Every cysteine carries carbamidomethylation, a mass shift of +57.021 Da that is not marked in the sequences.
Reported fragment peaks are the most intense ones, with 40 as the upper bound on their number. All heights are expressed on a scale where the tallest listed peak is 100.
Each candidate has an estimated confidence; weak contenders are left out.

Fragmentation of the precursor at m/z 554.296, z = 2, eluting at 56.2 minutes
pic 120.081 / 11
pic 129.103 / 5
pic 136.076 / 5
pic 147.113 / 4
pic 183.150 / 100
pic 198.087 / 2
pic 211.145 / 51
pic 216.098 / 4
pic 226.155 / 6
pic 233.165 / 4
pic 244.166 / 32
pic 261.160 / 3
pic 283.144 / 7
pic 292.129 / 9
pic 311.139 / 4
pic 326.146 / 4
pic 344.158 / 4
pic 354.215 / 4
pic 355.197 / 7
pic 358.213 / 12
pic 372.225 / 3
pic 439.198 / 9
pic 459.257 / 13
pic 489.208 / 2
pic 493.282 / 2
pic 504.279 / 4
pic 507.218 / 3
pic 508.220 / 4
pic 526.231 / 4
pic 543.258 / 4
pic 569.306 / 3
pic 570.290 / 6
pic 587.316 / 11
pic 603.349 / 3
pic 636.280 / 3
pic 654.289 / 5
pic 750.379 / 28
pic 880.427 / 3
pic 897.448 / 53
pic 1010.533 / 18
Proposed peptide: PLFYQSQPK
Probability: 0.99
Other possibilities: nothing close
Formula: C53H78N12O14 | Matched intensity: 94% | Bonds covered: 8 of 8 | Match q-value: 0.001 | Observed mass: 1106.577 Da
Assignments:
ion	m/z
y(1)	147.113
y(2)	244.166
y(3)	372.225
y(4)	459.257
y(5)	587.316
y(6)	750.379
y(7)	897.448
y(8)	1010.533
b(2)	211.145
b(3)	358.213
y(1)-H2O	129.103
y(2)-H2O	226.155
y(3)-H2O	354.215
y(3)-NH3	355.197
y(5)-H2O	569.306
y(5)-NH3	570.290
y(7)-NH3	880.427
a(2)	183.150
int(QS-H2O)	198.087
int(QS)	216.098
int(LF-CO)	233.165
int(LF)	261.160
int(FY-CO)	283.144
int(YQ)	292.129
int(FY)	311.139
int(QSQ-H2O)	326.146
int(QSQ)	344.158
int(FYQ)	439.198
int(YQSQ)	507.218
int(FYQS)	526.231
imm(F)	120.081
imm(Y)	136.076

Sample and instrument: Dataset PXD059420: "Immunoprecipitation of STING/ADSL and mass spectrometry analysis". The sample was sourced from Homo sapiens. Experimental condition: strain: BT-549; material: cells; genotype: Flag-STING expression; treatment: anti-Flag immunoprecipitation. The proteins had been digested by trypsin. Setup: LTQ Orbitrap Elite, HCD.